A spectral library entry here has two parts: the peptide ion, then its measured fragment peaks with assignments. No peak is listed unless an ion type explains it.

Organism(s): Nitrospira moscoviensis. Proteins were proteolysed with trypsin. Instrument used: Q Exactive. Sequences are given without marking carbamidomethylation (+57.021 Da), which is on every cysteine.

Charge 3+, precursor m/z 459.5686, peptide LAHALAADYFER
• 102.055 | 4 E immonium
• 110.071 | 28 H immonium
• 112.087 | 4 R-NH3 immonium
• 115.086 | 8 int(AA-CO)
• 120.080 | 39 F immonium
• 136.075 | 100 Y immonium
• 143.081 | 4 int(AA)
• 157.107 | 3 y1-H2O
• 157.132 | 10 a2
• 158.092 | 10 y1-NH3
• 159.076 | 4 int(AD-CO)
• 175.118 | 55 y1
• 181.108 | 5 int(AH-CO)
• 185.128 | 5 b2
• 187.070 | 5 int(AD)
• 209.102 | 17 int(AH)
• 226.117 | 4 y3^2+
• 249.123 | 6 int(FE-CO)
• 277.118 | 6 int(FE)
• 280.139 | 6 int(AHA)
• 286.149 | 9 y2-H2O
• 287.133 | 5 y2-NH3
• 304.158 | 26 y2
• 322.186 | 26 b3
• 365.227 | 7 a4
• 393.221 | 26 b4
• 434.200 | 9 y3-NH3
• 451.228 | 57 y3
• 478.312 | 5 a5
• 506.307 | 16 b5
• 549.346 | 5 a6
• 577.342 | 20 b6
• 614.290 | 36 y4
• 711.300 | 6 y5-H2O
• 729.317 | 22 y5
• 763.402 | 7 b8
Confidence: secure